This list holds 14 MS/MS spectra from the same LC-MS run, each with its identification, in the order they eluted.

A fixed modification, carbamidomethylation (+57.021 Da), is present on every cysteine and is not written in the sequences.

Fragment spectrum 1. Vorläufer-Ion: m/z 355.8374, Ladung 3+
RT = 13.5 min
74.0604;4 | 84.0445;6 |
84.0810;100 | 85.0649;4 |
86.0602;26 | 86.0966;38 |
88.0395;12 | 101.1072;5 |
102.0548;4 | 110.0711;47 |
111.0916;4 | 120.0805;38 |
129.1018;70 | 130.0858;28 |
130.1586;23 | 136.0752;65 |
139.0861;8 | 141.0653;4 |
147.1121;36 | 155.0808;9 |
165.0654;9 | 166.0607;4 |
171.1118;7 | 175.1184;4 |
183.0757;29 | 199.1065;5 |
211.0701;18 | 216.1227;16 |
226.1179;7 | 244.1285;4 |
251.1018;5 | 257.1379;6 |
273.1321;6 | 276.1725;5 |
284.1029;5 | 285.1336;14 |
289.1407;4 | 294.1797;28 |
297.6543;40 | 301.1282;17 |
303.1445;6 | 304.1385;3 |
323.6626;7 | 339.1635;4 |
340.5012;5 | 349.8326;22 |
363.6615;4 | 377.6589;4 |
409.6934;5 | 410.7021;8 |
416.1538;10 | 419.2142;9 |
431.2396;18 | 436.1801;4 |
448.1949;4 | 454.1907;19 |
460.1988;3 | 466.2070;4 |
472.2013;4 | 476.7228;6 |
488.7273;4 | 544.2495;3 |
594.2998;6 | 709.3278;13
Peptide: (ac)-ADKDYHFK
Certainty: very high, 99%
Other contenders: none in contention
Chemical formula: C49H68N12O15
Source protein: Nucleophosmin (NPM1, P06748)
Species: Homo sapiens
Precursor neutral mass: 1064.490 Da
Order not shown by the fragments: none
Fragment assignments: y1 = 147.11 | y1^2 = 74.06 | y2 = 294.18 | y3 = 431.24 | y3^2 = 216.12 | y4 = 594.30 | y4^2 = 297.65 | y5 = 709.33 | y6^2 = 419.21 | y7^2 = 476.72 | b4 = 472.20 | b7^2 = 460.20 | y1-H2O = 129.10 | y1-NH3 = 130.09 | y4-NH3^2 = 289.14 | y6-NH3^2 = 410.70 | b2-H2O = 211.07 | b3-H2O = 339.16 | b4-H2O = 454.19 | b6-H2O^2 = 377.66 | a1 = 86.06 | precursor-H2O^3 = 349.83 | int DK = 244.13 | int HF-CO = 257.14 | int YH-CO = 273.13 | int HF = 285.13 | int YH = 301.13 | int DYH = 416.15 | int YHF = 448.19 | int KDYH = 544.25 | immonium K-NH3 = 84.08 | immonium D = 88.04 | immonium K = 101.11 | immonium H = 110.07 | immonium F = 120.08 | immonium Y = 136.08

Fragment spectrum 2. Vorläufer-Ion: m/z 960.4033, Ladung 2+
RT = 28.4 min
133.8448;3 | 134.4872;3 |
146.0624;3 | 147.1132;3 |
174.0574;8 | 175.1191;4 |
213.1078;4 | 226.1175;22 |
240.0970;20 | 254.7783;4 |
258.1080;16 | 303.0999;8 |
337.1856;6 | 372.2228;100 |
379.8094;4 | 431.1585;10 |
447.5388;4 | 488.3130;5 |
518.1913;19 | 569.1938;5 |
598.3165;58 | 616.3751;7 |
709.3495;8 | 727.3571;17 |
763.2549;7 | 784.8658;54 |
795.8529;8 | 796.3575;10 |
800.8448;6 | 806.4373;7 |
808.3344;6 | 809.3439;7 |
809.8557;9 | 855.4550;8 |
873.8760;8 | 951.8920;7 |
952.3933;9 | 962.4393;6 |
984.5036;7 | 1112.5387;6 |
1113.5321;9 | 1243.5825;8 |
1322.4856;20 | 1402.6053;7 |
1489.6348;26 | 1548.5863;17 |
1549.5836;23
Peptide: (ac)-MEQSCEEEKEPEPQK
Certainty: very high, 99%
Other contenders: none in contention
Chemical formula: C77H122N20O33S2
Source protein: Zinc finger protein 280B (ZNF280B, Q86YH2)
Species: Homo sapiens
Precursor neutral mass: 1918.792 Da
Order not shown by the fragments: C5-E6, P11-E12, P13-Q14
Fragment assignments: y1 = 147.11 | y3 = 372.22 | y5 = 598.32 | y6 = 727.36 | y7 = 855.46 | y8 = 984.50 | y9 = 1113.53 | y11 = 1402.61 | y12 = 1489.63 | y13^2 = 809.34 | y14^2 = 873.88 | b1 = 174.06 | b2 = 303.10 | b3 = 431.16 | b4 = 518.19 | b10 = 1322.49 | b12 = 1548.59 | y6-H2O = 709.35 | y13-NH3^2 = 800.84 | a1 = 146.06 | precursor-NH3^2 = 951.89 | int PQ = 226.12 | int EQ-H2O = 240.10 | int EQ = 258.11 | precursor-NH3^2+i = 952.39 | b12+i = 1549.58

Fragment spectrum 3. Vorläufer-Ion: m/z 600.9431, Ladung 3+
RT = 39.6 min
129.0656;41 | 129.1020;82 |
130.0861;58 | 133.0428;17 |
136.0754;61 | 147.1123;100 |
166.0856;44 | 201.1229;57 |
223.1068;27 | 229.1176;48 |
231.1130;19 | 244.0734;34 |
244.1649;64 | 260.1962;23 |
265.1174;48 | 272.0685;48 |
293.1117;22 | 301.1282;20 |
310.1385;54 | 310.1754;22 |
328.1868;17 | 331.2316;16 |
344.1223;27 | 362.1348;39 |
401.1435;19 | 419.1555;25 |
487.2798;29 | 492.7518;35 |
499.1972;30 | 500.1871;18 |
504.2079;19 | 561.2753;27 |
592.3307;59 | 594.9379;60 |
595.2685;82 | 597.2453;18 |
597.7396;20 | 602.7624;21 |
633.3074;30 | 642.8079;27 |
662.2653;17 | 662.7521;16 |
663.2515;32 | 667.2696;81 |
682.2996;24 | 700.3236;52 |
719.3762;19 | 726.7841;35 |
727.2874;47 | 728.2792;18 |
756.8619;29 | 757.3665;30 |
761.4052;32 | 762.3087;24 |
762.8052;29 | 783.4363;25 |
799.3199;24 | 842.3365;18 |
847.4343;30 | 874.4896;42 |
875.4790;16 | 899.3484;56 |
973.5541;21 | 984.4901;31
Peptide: QCLDYHHQEMQALK
Certainty: very high, 99%
Other contenders: none in contention
Chemical formula: C76H117N23O24S2
Source protein: Putative EP400-like protein (EP400P1, Q6ZTU2)
Species: Homo sapiens
Precursor neutral mass: 1799.807 Da
Order not shown by the fragments: Q1-C2, E9-Q11
Fragment assignments: y1 = 147.11 | y2 = 260.20 | y3 = 331.23 | y6 = 719.38 | y7 = 847.43 | y8 = 984.49 | y8^2 = 492.75 | y9^2 = 561.28 | y10^2 = 642.81 | y11^2 = 700.32 | y12^2 = 756.86 | y1-H2O = 129.10 | y1-NH3 = 130.09 | b2-NH3 = 272.07 | b4-H2O = 499.20 | b4-NH3 = 500.19 | b5-H2O = 662.27 | b5-NH3 = 663.25 | b6-H2O = 799.32 | b9-H2O^2 = 597.25 | b9-NH3^2 = 597.74 | b10-H2O^2 = 662.75 | b11-H2O^2 = 726.78 | b11-NH3^2 = 727.29 | b12-H2O^2 = 762.31 | b12-NH3^2 = 762.81 | precursor-H2O^3 = 594.94 | precursor-NH3^3 = 595.27 | int LD-CO = 201.12 | int LD = 229.12 | int YH = 301.13 | immonium C(cam) = 133.04 | immonium Y = 136.08 | y12^2+i = 757.37

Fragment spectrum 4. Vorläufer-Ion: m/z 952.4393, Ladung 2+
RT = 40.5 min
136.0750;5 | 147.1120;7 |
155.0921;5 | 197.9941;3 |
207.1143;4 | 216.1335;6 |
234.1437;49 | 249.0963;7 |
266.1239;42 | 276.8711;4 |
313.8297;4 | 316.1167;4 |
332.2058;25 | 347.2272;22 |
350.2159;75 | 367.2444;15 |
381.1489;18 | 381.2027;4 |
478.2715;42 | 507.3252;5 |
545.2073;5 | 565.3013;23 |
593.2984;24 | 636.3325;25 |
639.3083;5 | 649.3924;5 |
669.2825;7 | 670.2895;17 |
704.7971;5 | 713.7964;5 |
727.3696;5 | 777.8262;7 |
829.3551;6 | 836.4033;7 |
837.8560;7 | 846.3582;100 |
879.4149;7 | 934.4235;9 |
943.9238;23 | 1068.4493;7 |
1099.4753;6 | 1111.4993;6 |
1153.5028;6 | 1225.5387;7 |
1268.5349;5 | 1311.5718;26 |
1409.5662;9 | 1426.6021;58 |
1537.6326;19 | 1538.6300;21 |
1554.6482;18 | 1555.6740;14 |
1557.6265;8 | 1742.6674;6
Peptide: LVHQN(deam)SASDDAEASMISK
Certainty: very high, 98%
Other contenders: none in contention
Chemical formula: C77H126N22O32S
Source protein: Cullin-1 (CUL1, Q13616)
Species: Homo sapiens
Precursor neutral mass: 1902.864 Da
Order not shown by the fragments: L1-V2, S6-A7, S8-D10, A11-E12
Fragment assignments: y1 = 147.11 | y2 = 234.14 | y3 = 347.23 | y5 = 565.30 | y6 = 636.33 | y8 = 836.40 | y11 = 1153.50 | y13 = 1311.57 | y15 = 1554.65 | y15^2 = 777.83 | y16^2 = 846.36 | b3 = 350.22 | b4 = 478.27 | b5 = 593.30 | b10 = 1068.45 | b12 = 1268.53 | b13^2 = 670.29 | b14 = 1426.60 | b14^2 = 713.80 | b15 = 1557.63 | y2-H2O = 216.13 | y9-NH3 = 934.42 | y15-NH3 = 1537.63 | y16-NH3^2 = 837.86 | b3-H2O = 332.21 | b14-NH3 = 1409.57 | b14-H2O^2 = 704.80 | precursor-NH3^2 = 943.92 | int HQ = 266.12 | int HQN(deam) = 381.15 | y15-NH3+i = 1538.63

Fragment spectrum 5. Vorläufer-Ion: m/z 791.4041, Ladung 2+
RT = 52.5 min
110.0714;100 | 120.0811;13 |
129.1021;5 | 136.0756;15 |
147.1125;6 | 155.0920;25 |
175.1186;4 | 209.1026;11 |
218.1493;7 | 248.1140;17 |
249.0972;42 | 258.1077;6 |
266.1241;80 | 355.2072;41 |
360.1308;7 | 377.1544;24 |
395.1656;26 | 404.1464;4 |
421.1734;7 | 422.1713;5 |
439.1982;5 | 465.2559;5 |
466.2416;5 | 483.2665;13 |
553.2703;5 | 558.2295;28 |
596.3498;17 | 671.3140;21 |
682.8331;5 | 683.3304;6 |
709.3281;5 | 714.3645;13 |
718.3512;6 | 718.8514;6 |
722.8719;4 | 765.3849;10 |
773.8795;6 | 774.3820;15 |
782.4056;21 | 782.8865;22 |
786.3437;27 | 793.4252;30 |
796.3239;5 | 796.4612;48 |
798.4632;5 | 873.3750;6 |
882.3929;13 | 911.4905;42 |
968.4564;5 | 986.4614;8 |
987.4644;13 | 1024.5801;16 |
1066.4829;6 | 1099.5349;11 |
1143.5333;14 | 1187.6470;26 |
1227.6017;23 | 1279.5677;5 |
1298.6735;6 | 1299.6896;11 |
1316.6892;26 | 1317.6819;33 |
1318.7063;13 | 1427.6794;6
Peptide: HQEYLN(deam)SILQHAK
Certainty: very high, 99%
Other contenders: none in contention
Chemical formula: C70H108N20O22
Precursor neutral mass: 1580.794 Da
Order not shown by the fragments: none
Fragment assignments: y1 = 147.11 | y2 = 218.15 | y3 = 355.21 | y4 = 483.27 | y5 = 596.35 | y7 = 796.46 | y8 = 911.49 | y9 = 1024.58 | y10 = 1187.65 | y11 = 1316.69 | y12^2 = 722.87 | b2 = 266.12 | b3 = 395.17 | b4 = 558.23 | b5 = 671.31 | b6 = 786.34 | b7 = 873.38 | b8 = 986.46 | b9 = 1099.53 | b10 = 1227.60 | b11^2 = 682.83 | b12^2 = 718.35 | y1-H2O = 129.10 | y4-H2O = 465.26 | y4-NH3 = 466.24 | y11-H2O = 1298.67 | y12-NH3^2 = 714.36 | b2-H2O = 248.11 | b2-NH3 = 249.10 | b3-H2O = 377.15 | b8-H2O = 968.46 | precursor-H2O^2 = 782.41 | precursor-NH3^2 = 782.89 | int HA = 209.10 | int QE = 258.11 | int QEY = 421.17 | immonium H = 110.07 | immonium Y = 136.08 | b11^2+i = 683.33 | b12^2+i = 718.85 | y11+i = 1317.68

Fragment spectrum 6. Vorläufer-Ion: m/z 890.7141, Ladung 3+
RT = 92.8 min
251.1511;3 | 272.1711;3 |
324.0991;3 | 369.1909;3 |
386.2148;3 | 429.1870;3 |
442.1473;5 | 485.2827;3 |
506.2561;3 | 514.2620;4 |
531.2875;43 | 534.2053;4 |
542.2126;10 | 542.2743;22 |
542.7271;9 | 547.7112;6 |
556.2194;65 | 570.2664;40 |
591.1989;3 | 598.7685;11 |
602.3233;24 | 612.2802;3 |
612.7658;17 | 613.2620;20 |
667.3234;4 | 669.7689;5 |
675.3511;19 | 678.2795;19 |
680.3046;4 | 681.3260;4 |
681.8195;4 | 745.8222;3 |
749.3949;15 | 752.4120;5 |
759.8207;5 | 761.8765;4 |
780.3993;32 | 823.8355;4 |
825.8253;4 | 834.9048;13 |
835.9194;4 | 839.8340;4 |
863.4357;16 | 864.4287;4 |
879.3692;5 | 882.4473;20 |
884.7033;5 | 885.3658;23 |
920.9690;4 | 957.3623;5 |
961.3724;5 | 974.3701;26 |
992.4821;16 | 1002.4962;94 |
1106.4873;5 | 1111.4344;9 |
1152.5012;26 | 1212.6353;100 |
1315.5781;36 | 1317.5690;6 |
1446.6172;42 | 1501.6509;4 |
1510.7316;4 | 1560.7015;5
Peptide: CGSHQEFQHIMYCENFAPGTTR
Certainty: very high, 99%
Other contenders: none in contention
Chemical formula: C113H164N34O36S3
Source protein: Nuclear factor of activated T-cells, cytoplasmic 2 (NFATC2, Q13469)
Species: Homo sapiens
Precursor neutral mass: 2669.120 Da
Order not shown by the fragments: C1-H4, Q5-Q8, P18-R22
Fragment assignments: y5 = 531.29 | y6 = 602.32 | y7 = 749.39 | y8 = 863.44 | y9 = 992.48 | y10 = 1152.50 | y11 = 1315.58 | y12 = 1446.62 | b4 = 442.15 | b8 = 974.37 | b9 = 1111.43 | b9^2 = 556.22 | b10^2 = 612.77 | b11^2 = 678.28 | b12^2 = 759.82 | b13^2 = 839.83 | b15^2 = 961.37 | y5-NH3 = 514.26 | y18-NH3^2 = 1106.49 | b8-NH3 = 957.36 | b9-NH3^2 = 547.71 | b11-NH3^2 = 669.77 | precursor-H2O^3 = 884.70 | int HI = 251.15 | int YC = 324.10 | b10^2+i = 613.26

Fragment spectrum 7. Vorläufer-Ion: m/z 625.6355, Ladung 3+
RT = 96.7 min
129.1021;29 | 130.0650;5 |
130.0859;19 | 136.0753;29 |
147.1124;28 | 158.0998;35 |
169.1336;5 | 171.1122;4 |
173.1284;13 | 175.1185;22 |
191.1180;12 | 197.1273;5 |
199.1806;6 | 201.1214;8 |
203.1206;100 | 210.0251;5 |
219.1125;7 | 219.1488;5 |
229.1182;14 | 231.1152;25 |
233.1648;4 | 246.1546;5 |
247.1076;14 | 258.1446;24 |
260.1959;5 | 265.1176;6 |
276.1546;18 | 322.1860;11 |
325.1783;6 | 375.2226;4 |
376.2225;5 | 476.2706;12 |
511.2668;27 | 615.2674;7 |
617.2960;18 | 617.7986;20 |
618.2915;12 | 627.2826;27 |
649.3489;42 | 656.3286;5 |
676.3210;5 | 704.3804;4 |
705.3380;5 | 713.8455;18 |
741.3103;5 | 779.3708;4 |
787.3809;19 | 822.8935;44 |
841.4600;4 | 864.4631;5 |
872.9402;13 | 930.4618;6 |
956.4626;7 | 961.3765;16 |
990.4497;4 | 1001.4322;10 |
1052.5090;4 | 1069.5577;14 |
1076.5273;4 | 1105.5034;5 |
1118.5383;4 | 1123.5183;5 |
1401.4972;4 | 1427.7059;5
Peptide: MVAFN(deam)NQIDHEVTVEK
Certainty: high, 90%
Other contenders: MVAFNN(deam)QIDHEVTVEK [very low, 5%]
Chemical formula: C81H127N21O28S
Source protein: Midasin (MDN1, Q9NU22)
Species: Homo sapiens
Precursor neutral mass: 1873.885 Da
Order not shown by the fragments: M1-V2, N6-Q7, D9-H10, E11-V12
Fragment assignments, taking the likeliest candidate: y1 = 147.11 | y2 = 276.15 | y3 = 375.22 | y4 = 476.27 | y6 = 704.38 | y8 = 956.46 | y9 = 1069.56 | y11^2 = 656.33 | y12^2 = 713.85 | y13^2 = 787.38 | y14^2 = 822.89 | b2 = 231.12 | y1-H2O = 129.10 | y1-NH3 = 130.09 | y2-H2O = 258.14 | a2 = 203.12 | int VA = 171.11 | int VT-CO = 173.13 | int AF-CO = 191.12 | int VT = 201.12 | int AF = 219.11 | int ID = 229.12

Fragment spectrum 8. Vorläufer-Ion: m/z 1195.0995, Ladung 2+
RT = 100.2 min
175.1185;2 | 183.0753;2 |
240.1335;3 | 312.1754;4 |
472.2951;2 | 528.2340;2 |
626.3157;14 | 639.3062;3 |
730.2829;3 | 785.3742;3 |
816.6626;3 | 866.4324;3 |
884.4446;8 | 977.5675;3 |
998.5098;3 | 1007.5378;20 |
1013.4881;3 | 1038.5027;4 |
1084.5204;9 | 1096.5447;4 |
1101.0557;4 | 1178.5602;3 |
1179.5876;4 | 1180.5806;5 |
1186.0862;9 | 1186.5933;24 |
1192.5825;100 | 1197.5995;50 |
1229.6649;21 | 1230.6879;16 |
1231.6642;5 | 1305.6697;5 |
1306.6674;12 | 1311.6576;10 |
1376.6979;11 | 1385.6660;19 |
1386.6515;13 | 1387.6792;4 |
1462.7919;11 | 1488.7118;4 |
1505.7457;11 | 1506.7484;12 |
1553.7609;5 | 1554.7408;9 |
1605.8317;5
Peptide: EKAEAQQVEALPGPSLDQWHR
Certainty: high, 90%
Other contenders: none in contention
Chemical formula: C104H161N31O34
Source protein: ADP-ribosylation factor-like protein 6-interacting protein 4 (ARL6IP4, Q66PJ3)
Species: Homo sapiens
Precursor neutral mass: 2388.184 Da
Order not shown by the fragments: E1-Q7, P12-G13, P14-D17, Q18-W19
Fragment assignments: y1 = 175.12 | y2 = 312.18 | y4 = 626.32 | y8 = 1038.50 | y10 = 1192.58 | y11 = 1305.67 | y12 = 1376.70 | y13 = 1505.75 | b7 = 785.37 | b8 = 884.44 | b9 = 1013.49 | b10 = 1084.52 | b11 = 1197.60 | y13-NH3 = 1488.71 | b2-H2O = 240.13 | b6-H2O = 639.31 | b8-H2O = 866.43 | b11-H2O = 1179.59 | b11-NH3 = 1180.58 | precursor-H2O^2 = 1186.09 | precursor-NH3^2 = 1186.59 | y13+i = 1506.75

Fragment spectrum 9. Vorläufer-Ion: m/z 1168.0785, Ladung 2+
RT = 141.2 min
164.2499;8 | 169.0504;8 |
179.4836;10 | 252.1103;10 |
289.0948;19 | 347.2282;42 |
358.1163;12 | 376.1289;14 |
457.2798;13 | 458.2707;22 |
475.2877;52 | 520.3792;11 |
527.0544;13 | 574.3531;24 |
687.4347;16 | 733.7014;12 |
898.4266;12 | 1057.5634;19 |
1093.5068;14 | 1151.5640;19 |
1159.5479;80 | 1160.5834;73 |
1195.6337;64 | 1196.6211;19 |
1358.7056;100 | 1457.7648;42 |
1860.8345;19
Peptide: CQSFNQLVYHQNEIVQSLK
Certainty: very high, 99%
Other contenders: none in contention
Chemical formula: C102H159N29O32S
Source protein: Small subunit processome component 20 homolog (UTP20, O75691)
Species: Homo sapiens
Precursor neutral mass: 2334.142 Da
Order not shown by the fragments: C1-Q2, F4-L7, H10-E13, S17-K19
Fragment assignments: y3 = 347.23 | y4 = 475.29 | y5 = 574.35 | y6 = 687.43 | y10 = 1195.63 | y11 = 1358.71 | y12 = 1457.76 | b2 = 289.09 | b3 = 376.13 | b15 = 1860.83 | y4-H2O = 457.28 | b3-H2O = 358.12 | precursor-NH3^2 = 1159.55

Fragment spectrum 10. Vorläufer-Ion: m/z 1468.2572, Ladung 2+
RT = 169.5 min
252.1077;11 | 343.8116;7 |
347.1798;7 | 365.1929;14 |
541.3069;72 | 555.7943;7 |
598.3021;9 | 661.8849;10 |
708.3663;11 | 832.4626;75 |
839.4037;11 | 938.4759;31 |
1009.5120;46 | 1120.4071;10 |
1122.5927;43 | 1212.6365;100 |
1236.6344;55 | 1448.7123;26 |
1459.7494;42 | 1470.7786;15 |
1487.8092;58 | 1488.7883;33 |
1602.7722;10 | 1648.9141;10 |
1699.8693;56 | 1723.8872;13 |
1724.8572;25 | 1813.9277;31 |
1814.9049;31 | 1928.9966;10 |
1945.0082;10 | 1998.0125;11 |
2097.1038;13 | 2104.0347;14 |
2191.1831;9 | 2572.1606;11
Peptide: HNLITEMVALNPDFKPPADYKPPATR
Certainty: high, 90%
Other contenders: none in contention
Chemical formula: C133H207N35O38S
Source protein: Splicing factor 1 (SF1, Q15637)
Species: Homo sapiens
Precursor neutral mass: 2934.500 Da
Order not shown by the fragments: H1-N2, I4-E6, P12-D13, F14-K15, P16-D19, Y20-K21, P22-R26
Fragment assignments: y5 = 541.31 | y7 = 832.46 | y11 = 1212.64 | y13 = 1487.81 | y15 = 1699.87 | y16 = 1813.93 | y18 = 1998.01 | y19 = 2097.10 | b2 = 252.11 | b3 = 365.19 | b6 = 708.37 | b7 = 839.40 | b8 = 938.48 | b9 = 1009.51 | b10 = 1122.59 | b11 = 1236.63 | b13 = 1448.71 | b15 = 1723.89 | b19 = 2104.03 | y13-NH3 = 1470.78 | b3-H2O = 347.18 | precursor-NH3^2 = 1459.75

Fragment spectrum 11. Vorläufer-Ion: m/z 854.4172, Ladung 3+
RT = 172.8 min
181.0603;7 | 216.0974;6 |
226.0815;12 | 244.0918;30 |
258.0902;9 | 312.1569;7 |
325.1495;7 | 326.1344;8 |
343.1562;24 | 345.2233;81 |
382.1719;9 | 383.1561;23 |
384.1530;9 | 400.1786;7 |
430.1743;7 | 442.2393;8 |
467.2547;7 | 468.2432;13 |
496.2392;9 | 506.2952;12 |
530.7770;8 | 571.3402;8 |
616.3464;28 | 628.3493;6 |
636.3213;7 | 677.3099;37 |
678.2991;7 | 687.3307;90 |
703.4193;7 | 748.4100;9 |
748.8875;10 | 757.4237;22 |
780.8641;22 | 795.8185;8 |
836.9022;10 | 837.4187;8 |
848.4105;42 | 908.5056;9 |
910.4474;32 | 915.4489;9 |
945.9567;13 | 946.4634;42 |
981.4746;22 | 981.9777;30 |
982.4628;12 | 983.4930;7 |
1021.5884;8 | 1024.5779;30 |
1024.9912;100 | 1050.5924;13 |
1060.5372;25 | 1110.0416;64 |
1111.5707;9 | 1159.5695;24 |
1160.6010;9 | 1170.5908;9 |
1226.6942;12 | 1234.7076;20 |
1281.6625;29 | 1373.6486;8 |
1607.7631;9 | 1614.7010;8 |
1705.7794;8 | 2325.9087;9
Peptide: QDVGISAAFLADVRPQTDGCN(deam)GLR
Certainty: high, 90%
Other contenders: none in contention
Chemical formula: C107H173N33O38S
Source protein: General transcription factor IIH subunit 1 (GTF2H1, P32780)
Species: Homo sapiens
Precursor neutral mass: 2560.230 Da
Order not shown by the fragments: Q1-D2, L10-D12, V13-N21, G22-R24
Fragment assignments: y3 = 345.22 | y12 = 1373.65 | y12^2 = 687.33 | y15^2 = 836.90 | y16^2 = 910.45 | y17^2 = 945.96 | y18^2 = 981.47 | y19^2 = 1024.99 | y21^2 = 1110.04 | y22^2 = 1159.57 | b2 = 244.09 | b3 = 343.16 | b4 = 400.18 | y4-H2O = 442.24 | b2-H2O = 226.08 | b3-H2O = 325.15 | b3-NH3 = 326.13 | b4-H2O = 382.17 | b4-NH3 = 383.16 | b5-NH3 = 496.24 | a2 = 216.10 | precursor-H2O^3 = 848.41 | y18^2+i = 981.98

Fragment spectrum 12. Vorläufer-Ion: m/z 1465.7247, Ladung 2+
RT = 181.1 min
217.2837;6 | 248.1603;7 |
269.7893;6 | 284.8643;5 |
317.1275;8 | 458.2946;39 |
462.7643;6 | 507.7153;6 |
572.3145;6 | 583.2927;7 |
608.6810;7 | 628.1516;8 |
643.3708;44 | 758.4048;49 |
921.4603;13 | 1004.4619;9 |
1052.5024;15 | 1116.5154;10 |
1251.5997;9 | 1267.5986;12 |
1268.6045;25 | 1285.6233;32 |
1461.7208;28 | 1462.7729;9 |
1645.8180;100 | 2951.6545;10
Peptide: MGQLGLGNQTDAVPSPAQIMYN(deam)GQPITK
Certainty: high, 90%
Other contenders: none in contention
Chemical formula: C126H204N34O42S2
Source protein: Protein RCC2 (RCC2, Q9P258)
Species: Homo sapiens
Precursor neutral mass: 2929.435 Da
Order not shown by the fragments: M1-Q3, L4-V13, P14-S15, P16-I19, G23-Q24, P25-I26, T27-K28
Fragment assignments: y2 = 248.16 | y4 = 458.29 | y6 = 643.37 | y7 = 758.40 | y8 = 921.46 | y9 = 1052.50 | y13 = 1461.72 | y15 = 1645.82 | b3 = 317.13 | b13 = 1285.62 | b6-NH3 = 583.29 | b13-H2O = 1267.60 | b13-NH3 = 1268.60

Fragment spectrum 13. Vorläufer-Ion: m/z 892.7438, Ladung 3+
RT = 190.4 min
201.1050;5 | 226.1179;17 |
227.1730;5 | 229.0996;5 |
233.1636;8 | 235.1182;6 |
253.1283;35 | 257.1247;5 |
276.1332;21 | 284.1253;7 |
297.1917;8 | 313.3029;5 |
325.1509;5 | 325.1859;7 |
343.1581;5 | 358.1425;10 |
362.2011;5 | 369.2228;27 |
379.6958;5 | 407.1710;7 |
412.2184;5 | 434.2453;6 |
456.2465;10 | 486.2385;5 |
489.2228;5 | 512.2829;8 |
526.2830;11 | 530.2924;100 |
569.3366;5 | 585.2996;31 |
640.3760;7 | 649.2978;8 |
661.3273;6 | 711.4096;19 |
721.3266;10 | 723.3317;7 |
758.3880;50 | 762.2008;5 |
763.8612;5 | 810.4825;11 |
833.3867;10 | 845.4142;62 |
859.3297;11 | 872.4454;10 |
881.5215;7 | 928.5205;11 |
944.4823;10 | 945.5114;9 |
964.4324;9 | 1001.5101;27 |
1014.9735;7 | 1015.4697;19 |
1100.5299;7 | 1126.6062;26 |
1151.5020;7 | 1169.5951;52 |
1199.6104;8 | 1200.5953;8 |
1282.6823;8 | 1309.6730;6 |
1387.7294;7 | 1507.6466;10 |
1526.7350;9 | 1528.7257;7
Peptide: GAFMLEPEGMSPMEPAGVSPMPGTQK
Certainty: high, 90%
Other contenders: none in contention
Chemical formula: C115H182N28O37S4
Source protein: Condensin-2 complex subunit H2 (NCAPH2, Q6IBW4)
Species: Homo sapiens
Precursor neutral mass: 2675.210 Da
Order not shown by the fragments: G1-F3, L5-E6, P7-S11, P12-E14, P15-A16, P22-K26
Fragment assignments: y5 = 530.29 | y6 = 661.33 | y7 = 758.39 | y7^2 = 379.70 | y8 = 845.41 | y9 = 944.48 | y10 = 1001.51 | y12 = 1169.60 | y12^2 = 585.30 | y15 = 1526.74 | y15^2 = 763.86 | b3 = 276.13 | b4 = 407.17 | b6 = 649.30 | y5-H2O = 512.28 | int PM-CO = 201.11 | int PAG = 226.12 | int PM = 229.10 | int PEG = 284.13 | int PAGV = 325.19 | int PME = 358.14 | int PAGVS = 412.22

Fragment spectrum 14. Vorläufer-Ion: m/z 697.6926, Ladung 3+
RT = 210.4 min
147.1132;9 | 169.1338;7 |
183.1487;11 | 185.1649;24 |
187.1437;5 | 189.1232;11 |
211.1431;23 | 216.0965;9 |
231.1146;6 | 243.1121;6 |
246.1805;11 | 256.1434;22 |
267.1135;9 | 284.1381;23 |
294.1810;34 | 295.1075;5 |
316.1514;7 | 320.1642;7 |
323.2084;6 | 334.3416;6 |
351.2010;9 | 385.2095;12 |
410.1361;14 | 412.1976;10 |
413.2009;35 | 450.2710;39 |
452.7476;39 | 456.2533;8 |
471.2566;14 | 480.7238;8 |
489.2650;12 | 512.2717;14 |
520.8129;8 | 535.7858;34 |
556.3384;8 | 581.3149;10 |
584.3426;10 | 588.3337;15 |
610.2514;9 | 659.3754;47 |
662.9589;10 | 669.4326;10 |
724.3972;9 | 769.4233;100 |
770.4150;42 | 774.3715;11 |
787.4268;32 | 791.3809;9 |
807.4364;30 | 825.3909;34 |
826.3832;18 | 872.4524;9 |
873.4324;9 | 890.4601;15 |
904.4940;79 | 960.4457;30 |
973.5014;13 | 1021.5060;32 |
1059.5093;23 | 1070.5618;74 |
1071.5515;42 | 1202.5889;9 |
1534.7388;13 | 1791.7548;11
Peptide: IVNTESFVMPWQAVQDVK
Certainty: very high, 99%
Other contenders: none in contention
Chemical formula: C95H147N23O28S
Source protein: Zinc finger C3H1 domain-containing protein (ZFC3H1, O60293)
Species: Homo sapiens
Precursor neutral mass: 2090.056 Da
Order not shown by the fragments: I1-F7, Q15-D16
Fragment assignments: y1 = 147.11 | y2 = 246.18 | y4 = 489.27 | y5 = 588.33 | y6 = 659.38 | y7 = 787.43 | y8 = 973.50 | y9 = 1070.56 | y9^2 = 535.79 | b7 = 791.38 | b8 = 890.46 | b9 = 1021.51 | y4-H2O = 471.26 | y7-H2O = 769.42 | y7-NH3 = 770.42 | y7-H2O^2 = 385.21 | b7-NH3 = 774.37 | b8-H2O = 872.45 | b8-NH3 = 873.43 | a2 = 185.16 | int NT = 216.10 | int VM = 231.11 | int PW-CO = 256.14 | int PW = 284.14 | int PWQ = 412.20

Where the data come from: The sample was sourced from Homo sapiens. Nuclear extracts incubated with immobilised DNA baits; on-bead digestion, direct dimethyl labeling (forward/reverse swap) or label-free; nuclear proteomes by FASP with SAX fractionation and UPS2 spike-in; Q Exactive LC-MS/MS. Sample conditions: strain: K562; treatment: none (nuclear proteome); extract: nuclear extract, FASP digest; method: label-free, SAX fractionation; fraction: SAX pH 6. The digestion used trypsin. Dissociation method: HCD.